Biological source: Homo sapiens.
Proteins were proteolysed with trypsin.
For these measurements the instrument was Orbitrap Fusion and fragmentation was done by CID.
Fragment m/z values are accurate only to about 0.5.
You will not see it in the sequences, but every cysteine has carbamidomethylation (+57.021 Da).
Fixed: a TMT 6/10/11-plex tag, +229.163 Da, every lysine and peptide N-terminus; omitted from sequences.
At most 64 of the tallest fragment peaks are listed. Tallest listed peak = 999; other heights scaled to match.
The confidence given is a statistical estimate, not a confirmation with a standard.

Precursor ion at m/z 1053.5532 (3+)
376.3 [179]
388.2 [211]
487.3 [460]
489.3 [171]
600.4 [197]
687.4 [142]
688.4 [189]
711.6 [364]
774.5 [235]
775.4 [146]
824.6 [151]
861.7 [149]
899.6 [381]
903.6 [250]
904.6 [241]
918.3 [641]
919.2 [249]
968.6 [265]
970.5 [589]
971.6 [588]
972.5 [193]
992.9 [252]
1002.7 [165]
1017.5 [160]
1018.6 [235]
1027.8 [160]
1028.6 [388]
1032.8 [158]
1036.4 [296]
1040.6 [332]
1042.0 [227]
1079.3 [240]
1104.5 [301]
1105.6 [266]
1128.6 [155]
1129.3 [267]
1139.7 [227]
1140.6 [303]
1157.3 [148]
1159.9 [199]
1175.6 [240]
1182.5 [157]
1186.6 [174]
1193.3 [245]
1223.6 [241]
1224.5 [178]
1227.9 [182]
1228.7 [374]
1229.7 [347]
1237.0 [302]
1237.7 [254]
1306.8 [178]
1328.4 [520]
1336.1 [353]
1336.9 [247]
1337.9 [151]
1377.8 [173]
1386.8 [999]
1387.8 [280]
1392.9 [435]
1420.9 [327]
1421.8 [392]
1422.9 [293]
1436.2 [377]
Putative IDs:
1) IDGPVISESTPIAETIMASSNESLVVNR, 0.90
Modified residues: only the fixed ones; Theoretical neutral mass: 3157.6379 Da; Error: -0.1 ppm; Share of listed intensity explained: 22%; Bond coverage: 10 of 27; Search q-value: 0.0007; Measured neutral mass: 3157.638 Da
Peak labels:
376.3 [179] [unknown]
388.2 [211] [y3+]
487.3 [460] [y4+]
489.3 [171] [unknown]
600.4 [197] [y5+]
687.4 [142] [y6+]
688.4 [189] [unknown]
711.6 [364] [unknown]
774.5 [235] [unknown]
775.4 [146] [unknown]
824.6 [151] [b6+]
861.7 [149] [unknown]
899.6 [381] [unknown]
903.6 [250] [unknown]
904.6 [241] [unknown]
918.3 [641] [unknown]
919.2 [249] [unknown]
968.6 [265] [unknown]
970.5 [589] [unknown]
971.6 [588] [unknown]
972.5 [193] [unknown]
992.9 [252] [b17++]
1002.7 [165] [unknown]
1017.5 [160] [y9+]
1018.6 [235] [unknown]
1027.8 [160] [unknown]
1028.6 [388] [unknown]
1032.8 [158] [unknown]
1036.4 [296] [unknown]
1040.6 [332] [b8+]
1042.0 [227] [unknown]
1079.3 [240] [unknown]
1104.5 [301] [y10+]
1105.6 [266] [y10+ M+1]
1128.6 [155] [unknown]
1129.3 [267] [unknown]
1139.7 [227] [unknown]
1140.6 [303] [unknown]
1157.3 [148] [unknown]
1159.9 [199] [unknown]
1175.6 [240] [y11+]
1182.5 [157] [unknown]
1186.6 [174] [unknown]
1193.3 [245] [unknown]
1223.6 [241] [unknown]
1224.5 [178] [unknown]
1227.9 [182] [b22-H2O++]
1228.7 [374] [b10+]
1229.7 [347] [b10+ M+1]
1237.0 [302] [b22++]
1237.7 [254] [unknown]
1306.8 [178] [unknown]
1328.4 [520] [unknown]
1336.1 [353] [unknown]
1336.9 [247] [unknown]
1337.9 [151] [unknown]
1377.8 [173] [unknown]
1386.8 [999] [unknown]
1387.8 [280] [unknown]
1392.9 [435] [unknown]
1420.9 [327] [unknown]
1421.8 [392] [unknown]
1422.9 [293] [unknown]
1436.2 [377] [unknown]